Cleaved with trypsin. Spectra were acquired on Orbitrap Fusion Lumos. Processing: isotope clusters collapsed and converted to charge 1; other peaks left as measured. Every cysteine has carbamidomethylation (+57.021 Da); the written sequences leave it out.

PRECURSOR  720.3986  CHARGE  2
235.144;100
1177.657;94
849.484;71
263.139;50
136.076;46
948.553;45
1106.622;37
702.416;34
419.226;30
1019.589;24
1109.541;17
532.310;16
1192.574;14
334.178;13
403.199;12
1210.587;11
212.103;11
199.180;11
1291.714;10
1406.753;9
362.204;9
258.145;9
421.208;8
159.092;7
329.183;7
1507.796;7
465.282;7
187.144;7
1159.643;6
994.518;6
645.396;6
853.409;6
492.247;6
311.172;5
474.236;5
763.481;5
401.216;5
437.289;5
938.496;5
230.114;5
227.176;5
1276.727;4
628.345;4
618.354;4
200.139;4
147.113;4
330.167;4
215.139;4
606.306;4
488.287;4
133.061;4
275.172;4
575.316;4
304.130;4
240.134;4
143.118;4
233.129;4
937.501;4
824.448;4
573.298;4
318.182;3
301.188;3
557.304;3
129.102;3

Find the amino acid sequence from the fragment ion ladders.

Neutral precursor mass: 1438.783 Da, from m/z 720.3986 at charge 2+.

y fragments, read from the C-terminus, starting with one water and one proton (19.018):
y1 147.113: +128.095 = K
y2 275.172: +128.059 = Q
y3 362.204: +87.032 = S
y4 419.226: +57.022 = G
y5 532.310: +113.084 = L/I
y6 645.396: +113.086 = L/I
y7 702.416: +57.020 = G
y8 849.484: +147.068 = F
y9 948.553: +99.069 = V
y10 1019.589: +71.036 = A
y11 1106.622: +87.033 = S
y12 1177.657: +71.035 = A
y13 1276.727: +99.070 = V
From: last y ion; to: whole peptide (MH+); difference: 163.06 = Y

For the b series, read from the N-terminus and start from a proton (1.007):
b2 263.139: +262.132 = a mass that would fit V + Y
b3 334.178: +71.039 = A
b4 421.208: +87.030 = S
b5 492.247: +71.039 = A

matched_peptide = YVASAVFGLIGSQK; calculated_mass = 1438.782 Da. The mass differences alone cannot distinguish L from I.

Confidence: secure, 99%
What each peak is: 147.113 (y1 +K) | 275.172 (y2 +Q) | 362.204 (y3 +S) | 419.226 (y4 +G) | 532.310 (y5 +I) | 645.396 (y6 +L) | 702.416 (y7 +G) | 849.484 (y8 +F) | 948.553 (y9 +V) | 1019.589 (y10 +A) | 1106.622 (y11 +S) | 1177.657 (y12 +A) | 1276.727 (y13 +V) | 263.139 (b2 +YV) | 334.178 (b3 +A) | 421.208 (b4 +S) | 492.247 (b5 +A) | 129.102 (y1-H2O) | 258.145 (y2-NH3) | 401.216 (y4-H2O) | 1159.643 (y12-H2O) | 403.199 (b4-H2O) | 474.236 (b5-H2O) | 573.298 (b6-H2O) | 235.144 (a2) | 199.180 (int. LI-CO) | 212.103 (int. ASA-H2O) | 227.176 (int. LI) | 230.114 (int. ASA) | 318.182 (int. AVF) | 329.183 (int. VASA) | 136.076 (immonium Y)